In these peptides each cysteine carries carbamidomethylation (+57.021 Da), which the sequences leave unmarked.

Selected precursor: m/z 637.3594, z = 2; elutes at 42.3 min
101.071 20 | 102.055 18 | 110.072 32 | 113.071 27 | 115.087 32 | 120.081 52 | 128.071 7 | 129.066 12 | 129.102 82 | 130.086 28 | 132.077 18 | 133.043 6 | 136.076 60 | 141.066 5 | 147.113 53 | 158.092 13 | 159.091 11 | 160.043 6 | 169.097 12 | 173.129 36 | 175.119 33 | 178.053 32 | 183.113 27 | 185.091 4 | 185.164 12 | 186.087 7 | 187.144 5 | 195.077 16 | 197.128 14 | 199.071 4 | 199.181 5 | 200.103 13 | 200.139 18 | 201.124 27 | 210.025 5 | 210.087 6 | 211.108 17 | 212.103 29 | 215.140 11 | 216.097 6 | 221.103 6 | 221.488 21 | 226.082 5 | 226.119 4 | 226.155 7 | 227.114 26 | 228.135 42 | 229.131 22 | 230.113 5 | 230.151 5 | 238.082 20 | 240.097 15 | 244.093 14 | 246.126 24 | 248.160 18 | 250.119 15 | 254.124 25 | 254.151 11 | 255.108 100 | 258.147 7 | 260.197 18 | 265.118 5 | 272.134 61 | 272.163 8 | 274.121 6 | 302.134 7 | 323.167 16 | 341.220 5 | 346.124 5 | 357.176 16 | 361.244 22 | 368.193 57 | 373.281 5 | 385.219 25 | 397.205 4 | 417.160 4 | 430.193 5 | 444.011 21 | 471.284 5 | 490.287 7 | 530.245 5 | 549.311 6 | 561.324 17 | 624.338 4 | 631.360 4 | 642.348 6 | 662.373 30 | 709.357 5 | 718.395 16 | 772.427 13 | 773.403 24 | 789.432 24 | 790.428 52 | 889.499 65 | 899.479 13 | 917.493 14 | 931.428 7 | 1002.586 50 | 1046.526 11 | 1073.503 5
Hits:
#1 NR[+0.9840]LVQTAELTK: 99%
Molecular formula: C54H96N16O19
Calculated monoisotopic mass: 1272.7038 Da
Matched intensity: 42%
Protein match: Glia maturation factor gamma (GMFG, O60234)
Protein positions: 109-119
Explained peaks:
y1: 147.113
y2: 248.160
y3: 361.244
y4: 490.287
y5: 561.324
y6: 662.373
y7: 790.428
y8: 889.499
y9: 1002.586
b2: 272.134
b3: 385.219
y1-H2O: 129.102
y1-NH3: 130.086
y2-H2O: 230.151
y5-H2O²⁺: 272.163
y7-H2O: 772.427
y7-NH3: 773.403
b2-H2O: 254.124
b2-NH3: 255.108
b3-NH3: 368.193
internal TAE: 302.134
internal LVQ: 341.220
internal QTAE: 430.193
imm Q: 101.071
imm E: 102.055

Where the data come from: Sample: Homo sapiens. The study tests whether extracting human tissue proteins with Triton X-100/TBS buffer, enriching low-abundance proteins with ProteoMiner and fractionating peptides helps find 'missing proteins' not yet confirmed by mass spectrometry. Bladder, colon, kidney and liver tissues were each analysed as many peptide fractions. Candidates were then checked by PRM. Conditions of this sample: material: colon tissue; method: LC-MS/MS, Q Exactive HF. Proteolysis: trypsin. Fragmentation type: HCD.